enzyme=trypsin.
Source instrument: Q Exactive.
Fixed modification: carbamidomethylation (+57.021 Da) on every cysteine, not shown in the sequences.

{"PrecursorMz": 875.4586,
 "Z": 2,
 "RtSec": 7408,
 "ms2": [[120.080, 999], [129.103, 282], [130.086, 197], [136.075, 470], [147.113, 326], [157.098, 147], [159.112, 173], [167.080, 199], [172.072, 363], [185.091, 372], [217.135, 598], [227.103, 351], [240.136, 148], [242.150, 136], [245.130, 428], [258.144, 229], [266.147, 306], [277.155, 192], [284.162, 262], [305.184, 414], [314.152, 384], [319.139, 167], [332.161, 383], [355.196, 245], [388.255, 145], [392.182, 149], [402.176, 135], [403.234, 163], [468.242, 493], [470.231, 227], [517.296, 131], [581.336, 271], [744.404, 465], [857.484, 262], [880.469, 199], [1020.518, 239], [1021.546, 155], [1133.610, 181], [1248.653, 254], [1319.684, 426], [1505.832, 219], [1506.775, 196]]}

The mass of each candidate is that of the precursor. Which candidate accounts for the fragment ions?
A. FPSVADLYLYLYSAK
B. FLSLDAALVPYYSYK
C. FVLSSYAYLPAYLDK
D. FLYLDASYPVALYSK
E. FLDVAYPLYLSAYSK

Choice A, FPSVADLYLYLYSAK.

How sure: 99%
Ion assignments:
147.113 → y1
305.184 → y3
468.242 → y4
581.336 → y5
744.404 → y6
857.484 → y7
1133.610 → y9
1248.653 → y10
1319.684 → y11
245.130 → b2
332.161 → b3
129.103 → y1-H2O
130.086 → y1-NH3
314.152 → b3-H2O
217.135 → a2
157.098 → int PS-CO
167.080 → int PS-H2O
185.091 → int PS
240.136 → int SVA-H2O
258.144 → int SVA
277.155 → int LY
284.162 → int PSV
355.196 → int PSVA
392.182 → int DLY
120.080 → immonium F
136.075 → immonium Y